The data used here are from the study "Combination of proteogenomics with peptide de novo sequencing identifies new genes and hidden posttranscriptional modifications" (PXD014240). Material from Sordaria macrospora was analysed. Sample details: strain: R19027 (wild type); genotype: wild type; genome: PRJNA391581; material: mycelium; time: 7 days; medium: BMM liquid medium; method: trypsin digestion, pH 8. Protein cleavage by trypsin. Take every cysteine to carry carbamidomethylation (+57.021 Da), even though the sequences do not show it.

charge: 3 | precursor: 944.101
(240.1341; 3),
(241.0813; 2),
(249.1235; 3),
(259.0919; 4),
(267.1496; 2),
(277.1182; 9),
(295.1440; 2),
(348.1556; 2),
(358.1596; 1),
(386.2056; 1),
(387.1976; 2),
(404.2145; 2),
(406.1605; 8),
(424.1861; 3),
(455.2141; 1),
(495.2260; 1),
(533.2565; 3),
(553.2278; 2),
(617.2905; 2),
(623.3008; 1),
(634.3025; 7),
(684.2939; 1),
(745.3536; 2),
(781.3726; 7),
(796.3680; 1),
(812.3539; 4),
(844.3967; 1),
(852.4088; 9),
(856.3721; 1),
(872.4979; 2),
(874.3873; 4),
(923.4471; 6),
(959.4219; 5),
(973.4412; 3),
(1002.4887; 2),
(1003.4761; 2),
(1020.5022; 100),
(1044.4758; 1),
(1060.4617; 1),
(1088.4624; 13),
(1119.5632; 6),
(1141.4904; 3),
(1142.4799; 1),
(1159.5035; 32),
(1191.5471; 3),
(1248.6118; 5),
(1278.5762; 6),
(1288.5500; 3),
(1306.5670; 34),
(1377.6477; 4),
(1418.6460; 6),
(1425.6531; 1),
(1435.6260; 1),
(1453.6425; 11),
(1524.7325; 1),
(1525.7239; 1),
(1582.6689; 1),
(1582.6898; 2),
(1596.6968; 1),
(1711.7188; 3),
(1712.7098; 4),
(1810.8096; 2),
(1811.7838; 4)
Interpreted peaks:
- int PAA, 240.1341
- int EE-H2O, 241.0813
- int FT, 249.1235
- int EE, 259.0919
- int FF-CO, 267.1496
- int FE, 277.1182
- int FF, 295.1440
- int FEA, 348.1556
- int EEV, 358.1596
- y3-H2O, 386.2056
- y3, 404.2145
- int FEE, 406.1605
- int FFE, 424.1861
- int EEVP, 455.2141
- int FEAF, 495.2260
- y4, 533.2565
- int FFEE, 553.2278
- int PAAFTE, 617.2905
- y5, 634.3025
- b6, 684.2939
- y6, 781.3726
- b7, 812.3539
- y7, 852.4088
- b14^2, 856.3721
- y8, 923.4471
- b8, 959.4219
- y9-H2O, 1002.4887
- y9-NH3, 1003.4761
- y9, 1020.5022
- b9, 1088.4624
- y10, 1119.5632
- b10-H2O, 1141.4904
- b10-NH3, 1142.4799
- b10, 1159.5035
- y11, 1248.6118
- a11, 1278.5762
- b11-H2O, 1288.5500
- b11, 1306.5670
- y12, 1377.6477
- a12, 1425.6531
- b12-H2O, 1435.6260
- b12, 1453.6425
- y13, 1524.7325
- y13+i, 1525.7239
- b13, 1582.6898
- b14, 1711.7188
- b14+i, 1712.7098
- b15, 1810.8096
Sequences that fit:
1. DGPEREQFEAFFEEVPAAFTEQEK, probability 99%
Formula: C127H180N30O44 | Calculated monoisotopic mass: 2829.2770 Da | Bond coverage: 16 of 23 | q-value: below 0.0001 | Source protein: MGS-like domain-containing protein (SMACR_05730, A0A8S8ZBR0) | Residues the ladder does not order: D1-E6, Q22-K24